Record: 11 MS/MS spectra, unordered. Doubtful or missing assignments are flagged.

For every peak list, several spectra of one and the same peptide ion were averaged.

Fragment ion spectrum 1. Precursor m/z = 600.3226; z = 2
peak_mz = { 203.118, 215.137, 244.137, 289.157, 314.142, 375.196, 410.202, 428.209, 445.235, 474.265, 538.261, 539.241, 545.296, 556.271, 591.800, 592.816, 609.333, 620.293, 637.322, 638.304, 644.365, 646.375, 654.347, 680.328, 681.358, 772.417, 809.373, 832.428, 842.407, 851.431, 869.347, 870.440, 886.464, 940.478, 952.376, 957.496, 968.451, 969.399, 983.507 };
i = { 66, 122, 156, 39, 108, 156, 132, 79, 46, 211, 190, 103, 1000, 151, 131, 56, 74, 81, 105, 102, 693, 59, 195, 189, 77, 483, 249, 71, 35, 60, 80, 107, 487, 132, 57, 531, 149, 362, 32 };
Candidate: ELANQVAVEAR 0.99
Formula: C50H86N16O18; Backbone bonds with an ion: 7 of 10
Peak assignments: 215.14 a2, 314.14 int(ANQ), 375.20 y3, 410.20 b4-H2O, 428.21 b4, 474.27 y4, 538.26 b5-H2O, 539.24 b5-NH3, 545.30 y5, 556.27 b5, 591.80 p-NH3++, 637.32 b6-H2O, 638.30 b6-NH3, 644.37 y6, 772.42 y7, 886.46 y8, 940.48 y9-NH3, 957.50 y9

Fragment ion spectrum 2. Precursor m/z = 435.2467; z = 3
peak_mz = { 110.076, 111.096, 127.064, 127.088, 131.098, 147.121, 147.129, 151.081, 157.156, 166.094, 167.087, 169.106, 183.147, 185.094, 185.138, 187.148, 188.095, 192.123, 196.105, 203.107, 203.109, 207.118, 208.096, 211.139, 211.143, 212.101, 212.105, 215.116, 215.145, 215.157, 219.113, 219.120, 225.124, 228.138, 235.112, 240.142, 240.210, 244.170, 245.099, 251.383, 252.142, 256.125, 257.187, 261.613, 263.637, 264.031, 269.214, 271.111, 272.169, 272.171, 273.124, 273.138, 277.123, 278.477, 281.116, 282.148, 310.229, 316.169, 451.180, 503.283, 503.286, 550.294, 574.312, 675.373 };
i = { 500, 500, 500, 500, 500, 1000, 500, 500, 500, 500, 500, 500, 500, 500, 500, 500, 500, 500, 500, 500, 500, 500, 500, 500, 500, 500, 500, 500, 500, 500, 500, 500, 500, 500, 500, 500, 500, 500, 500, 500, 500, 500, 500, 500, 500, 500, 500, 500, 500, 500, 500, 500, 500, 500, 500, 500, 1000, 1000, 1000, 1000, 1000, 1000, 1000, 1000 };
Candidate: FAPIVTTAGDAIK 0.90
Formula: C60H98N14O18; Backbone bonds with an ion: 5 of 12
Peak assignments: 215.12 y4-NH3++, 219.11 b2, 252.14 y5++, 316.17 b3, 503.28 y5, 574.31 y6, 675.37 y7

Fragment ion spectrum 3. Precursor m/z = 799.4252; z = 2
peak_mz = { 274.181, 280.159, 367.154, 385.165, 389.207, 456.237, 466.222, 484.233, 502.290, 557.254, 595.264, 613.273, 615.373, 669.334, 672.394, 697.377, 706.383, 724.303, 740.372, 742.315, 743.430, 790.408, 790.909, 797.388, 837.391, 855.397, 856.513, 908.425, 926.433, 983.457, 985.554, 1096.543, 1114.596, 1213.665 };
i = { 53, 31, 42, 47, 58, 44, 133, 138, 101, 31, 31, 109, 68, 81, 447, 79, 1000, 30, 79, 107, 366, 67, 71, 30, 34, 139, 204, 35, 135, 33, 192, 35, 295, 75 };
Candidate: GEPTVEELAGLLDVR 0.99
Formula: C69H116N18O25; Backbone bonds with an ion: 11 of 14
Peak assignments: 274.18 y2, 367.15 b4-H2O, 385.17 b4, 389.21 y3, 456.24 a5, 466.22 b5-H2O, 484.23 b5, 502.29 y4, 595.26 b6-H2O, 613.27 b6, 615.37 y5, 669.33 int(PTVEEL), 672.39 y6, 697.38 y13-H2O++, 706.38 y13++, 724.30 b7-H2O, 742.32 b7, 743.43 y7, 790.41 p-H2O++, 790.91 p-H2O++ isotope, 837.39 b8-H2O, 855.40 b8, 856.51 y8, 908.43 b9-H2O, 926.43 b9, 983.46 b10, 985.55 y9, 1096.54 b11, 1114.60 y10, 1213.67 y11

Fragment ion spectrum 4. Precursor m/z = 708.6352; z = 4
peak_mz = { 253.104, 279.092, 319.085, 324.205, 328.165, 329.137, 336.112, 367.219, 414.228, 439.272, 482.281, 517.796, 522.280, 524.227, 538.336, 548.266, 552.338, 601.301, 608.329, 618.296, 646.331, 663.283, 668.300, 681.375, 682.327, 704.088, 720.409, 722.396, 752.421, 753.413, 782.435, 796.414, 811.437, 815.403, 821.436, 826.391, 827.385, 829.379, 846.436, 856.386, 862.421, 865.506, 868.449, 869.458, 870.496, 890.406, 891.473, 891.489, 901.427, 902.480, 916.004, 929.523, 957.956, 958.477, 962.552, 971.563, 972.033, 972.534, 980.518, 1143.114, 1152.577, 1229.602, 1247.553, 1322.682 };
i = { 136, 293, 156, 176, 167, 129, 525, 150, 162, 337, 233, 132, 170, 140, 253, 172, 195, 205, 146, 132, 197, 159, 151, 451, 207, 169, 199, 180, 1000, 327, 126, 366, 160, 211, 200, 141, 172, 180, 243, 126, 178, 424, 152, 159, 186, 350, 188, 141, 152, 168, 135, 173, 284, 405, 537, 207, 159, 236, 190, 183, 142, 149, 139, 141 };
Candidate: DYGIVDNIIDEGKPGLVAPLAGSVPPPK 0.90
Formula: C129H207N31O40; Backbone bonds with an ion: 10 of 27
Peak assignments: 279.09 b2, 329.14 int(VDN), 336.11 b3, 548.27 b5, 663.28 b6, 681.38 y7, 752.42 y8, 753.41 y8 isotope, 862.42 a8, 865.51 y9, 890.41 b8, 962.55 y10, 1247.55 b11

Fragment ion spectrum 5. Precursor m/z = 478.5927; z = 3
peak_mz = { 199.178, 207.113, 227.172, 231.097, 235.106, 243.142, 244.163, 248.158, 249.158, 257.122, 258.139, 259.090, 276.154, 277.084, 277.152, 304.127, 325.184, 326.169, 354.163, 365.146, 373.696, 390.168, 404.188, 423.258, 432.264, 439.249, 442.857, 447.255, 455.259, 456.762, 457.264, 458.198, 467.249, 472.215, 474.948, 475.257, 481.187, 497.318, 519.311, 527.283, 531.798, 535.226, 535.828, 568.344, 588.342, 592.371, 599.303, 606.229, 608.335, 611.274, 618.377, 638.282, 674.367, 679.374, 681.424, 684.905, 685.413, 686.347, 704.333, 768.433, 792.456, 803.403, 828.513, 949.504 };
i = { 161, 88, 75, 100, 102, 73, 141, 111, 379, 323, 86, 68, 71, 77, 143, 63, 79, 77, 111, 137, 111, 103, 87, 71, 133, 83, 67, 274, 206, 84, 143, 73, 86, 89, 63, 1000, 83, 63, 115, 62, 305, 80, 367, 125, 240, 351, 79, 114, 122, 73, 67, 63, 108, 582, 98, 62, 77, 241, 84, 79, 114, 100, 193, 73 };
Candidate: EELLPRPPPEEK 0.90
Formula: C64H104N16O21; Backbone bonds with an ion: 5 of 11
Peak assignments: 231.10 a2, 258.14 y2-H2O, 259.09 b2, 276.15 y2, 354.16 b3-H2O, 467.25 b4-H2O, 475.26 y8++, 531.80 y9++, 588.34 y10++, 599.30 y5, 674.37 int(PRPPPE), 949.50 y8

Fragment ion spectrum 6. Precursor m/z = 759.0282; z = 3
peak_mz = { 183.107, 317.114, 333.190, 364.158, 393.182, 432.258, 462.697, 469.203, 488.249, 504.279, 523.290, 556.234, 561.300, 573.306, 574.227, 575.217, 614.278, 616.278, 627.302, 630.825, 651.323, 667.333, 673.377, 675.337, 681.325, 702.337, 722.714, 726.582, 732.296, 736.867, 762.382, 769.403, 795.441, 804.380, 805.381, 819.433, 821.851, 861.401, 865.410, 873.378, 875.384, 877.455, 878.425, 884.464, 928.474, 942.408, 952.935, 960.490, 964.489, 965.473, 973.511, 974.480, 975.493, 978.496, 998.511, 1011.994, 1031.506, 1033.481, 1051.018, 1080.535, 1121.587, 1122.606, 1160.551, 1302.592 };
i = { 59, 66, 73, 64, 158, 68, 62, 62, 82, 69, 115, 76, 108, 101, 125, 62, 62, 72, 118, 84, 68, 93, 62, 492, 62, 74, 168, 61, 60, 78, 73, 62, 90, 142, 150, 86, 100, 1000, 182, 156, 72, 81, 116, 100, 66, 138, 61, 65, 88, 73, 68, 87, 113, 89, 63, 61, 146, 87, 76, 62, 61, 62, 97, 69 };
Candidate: GC(cam)VEQWLLEEGIGEGGEVWK 0.99
Formula: C101H151N25O33S; Backbone bonds with an ion: 11 of 19
Peak assignments: 333.19 y2, 432.26 y3, 561.30 y4, 574.23 b5, 675.34 y6, 804.38 y7, 861.40 y8, 873.38 b7, 974.48 y9, 1031.51 y10, 1160.55 y11

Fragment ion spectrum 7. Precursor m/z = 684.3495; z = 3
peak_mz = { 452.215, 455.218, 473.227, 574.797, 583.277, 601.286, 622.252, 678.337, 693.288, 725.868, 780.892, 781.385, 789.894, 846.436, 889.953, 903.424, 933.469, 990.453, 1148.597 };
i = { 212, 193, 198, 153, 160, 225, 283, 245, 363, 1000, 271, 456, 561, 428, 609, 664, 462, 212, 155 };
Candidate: GGASSIQPLHLSPLAEAC(cam)SR 0.90
Formula: C86H143N27O29S; Backbone bonds with an ion: 9 of 19
Peak assignments: 452.22 y8++, 455.22 b6-H2O, 473.23 b6, 574.80 b12++, 583.28 b7-H2O, 601.29 b7, 622.25 y5, 678.34 p-H2O+++, 693.29 y6, 725.87 y13++, 780.89 y14-H2O++, 781.39 y14-NH3++, 789.89 y14++, 846.44 y15++, 889.95 y16++, 903.42 y8, 933.47 y17++, 990.45 y9, 1148.60 b12

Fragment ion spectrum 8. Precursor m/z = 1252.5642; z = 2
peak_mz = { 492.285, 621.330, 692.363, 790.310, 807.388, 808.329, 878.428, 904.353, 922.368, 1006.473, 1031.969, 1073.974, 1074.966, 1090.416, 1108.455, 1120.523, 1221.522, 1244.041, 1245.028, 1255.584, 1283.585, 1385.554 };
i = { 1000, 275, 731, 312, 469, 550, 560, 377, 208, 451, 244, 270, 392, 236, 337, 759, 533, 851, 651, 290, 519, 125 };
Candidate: EDISSFENGEIYNQADAEGFIR 0.99
Formula: C108H158N28O41; Backbone bonds with an ion: 11 of 21
Peak assignments: 492.29 y4, 621.33 y5, 692.36 y6, 790.31 b7-H2O, 807.39 y7, 808.33 b7, 878.43 y8, 904.35 b8-H2O, 922.37 b8, 1006.47 y9, 1073.97 y19++, 1090.42 b10-H2O, 1120.52 y10, 1221.52 b11, 1244.04 p-NH3++, 1283.59 y11

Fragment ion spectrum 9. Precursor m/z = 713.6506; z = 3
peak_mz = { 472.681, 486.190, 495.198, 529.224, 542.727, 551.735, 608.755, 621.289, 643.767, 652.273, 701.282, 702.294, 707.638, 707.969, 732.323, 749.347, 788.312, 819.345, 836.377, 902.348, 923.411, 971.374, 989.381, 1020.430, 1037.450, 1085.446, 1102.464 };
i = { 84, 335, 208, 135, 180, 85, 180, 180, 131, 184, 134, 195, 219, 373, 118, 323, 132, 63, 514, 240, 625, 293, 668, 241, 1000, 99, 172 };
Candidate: FEHATDSNSLNSSQNSSWK 0.99
Formula: C89H131N27O35; Backbone bonds with an ion: 9 of 18
Peak assignments: 486.19 b9-H2O++, 495.20 b9++, 542.73 b10-H2O++, 551.74 b10++, 608.76 b11++, 621.29 y5, 643.77 b12-NH3++, 652.27 b12++, 701.28 b6, 707.64 p-H2O+++, 707.97 p-NH3+++, 732.32 y6-NH3, 749.35 y6, 788.31 b7, 819.35 y7-NH3, 836.38 y7, 902.35 b8, 923.41 y8, 971.37 b9-H2O, 989.38 b9, 1020.43 y9-NH3, 1037.45 y9, 1085.45 b10-NH3, 1102.46 b10

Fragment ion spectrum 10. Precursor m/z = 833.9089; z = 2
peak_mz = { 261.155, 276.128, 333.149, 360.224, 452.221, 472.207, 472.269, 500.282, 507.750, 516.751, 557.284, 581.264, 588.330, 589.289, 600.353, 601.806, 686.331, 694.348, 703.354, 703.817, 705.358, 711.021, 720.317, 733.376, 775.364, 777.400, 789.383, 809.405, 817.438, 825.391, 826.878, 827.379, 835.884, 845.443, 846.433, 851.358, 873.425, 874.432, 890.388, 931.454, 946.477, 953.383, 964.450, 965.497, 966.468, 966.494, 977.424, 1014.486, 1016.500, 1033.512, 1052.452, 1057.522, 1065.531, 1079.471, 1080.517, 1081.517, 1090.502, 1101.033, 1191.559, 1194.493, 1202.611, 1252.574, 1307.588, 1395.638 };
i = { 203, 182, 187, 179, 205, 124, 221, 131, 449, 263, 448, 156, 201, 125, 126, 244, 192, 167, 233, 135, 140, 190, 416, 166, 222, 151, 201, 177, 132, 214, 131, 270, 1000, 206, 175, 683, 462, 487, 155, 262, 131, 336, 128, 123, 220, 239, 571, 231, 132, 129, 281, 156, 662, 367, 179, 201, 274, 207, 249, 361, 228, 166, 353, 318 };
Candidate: FLVLDDIMDNSQTR 0.99
Formula: C71H115N19O25S; Backbone bonds with an ion: 7 of 13
Peak assignments: 261.16 b2, 360.22 b3, 588.33 b5, 703.35 b6, 703.82 y12++, 720.32 y6, 825.39 p-NH3++, 851.36 y7, 964.45 y8, 1079.47 y9, 1194.49 y10, 1307.59 y11

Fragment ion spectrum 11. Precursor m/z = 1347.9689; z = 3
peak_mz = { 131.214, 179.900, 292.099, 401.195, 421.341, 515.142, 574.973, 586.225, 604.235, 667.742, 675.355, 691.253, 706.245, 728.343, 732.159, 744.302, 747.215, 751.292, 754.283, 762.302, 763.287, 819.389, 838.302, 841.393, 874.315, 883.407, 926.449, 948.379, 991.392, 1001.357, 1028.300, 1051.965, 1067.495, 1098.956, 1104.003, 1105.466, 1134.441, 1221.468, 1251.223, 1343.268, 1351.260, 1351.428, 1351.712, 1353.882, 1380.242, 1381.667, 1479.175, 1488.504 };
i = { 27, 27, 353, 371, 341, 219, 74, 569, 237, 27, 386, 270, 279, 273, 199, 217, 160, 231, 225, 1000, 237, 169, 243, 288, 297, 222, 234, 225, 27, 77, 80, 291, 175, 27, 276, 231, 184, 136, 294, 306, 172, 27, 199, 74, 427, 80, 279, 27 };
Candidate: GGTC(cam)DISAWDAFYLAVFWMLNTIGWVTFYWHWK 0.60
Peak assignments: 586.23 b6-H2O, 604.24 b6, 762.30 b8, 819.39 y5, 948.38 b9, 1067.50 y7, 1134.44 b11

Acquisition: Material from Zea mays was analysed. Acquired with CID fragmentation.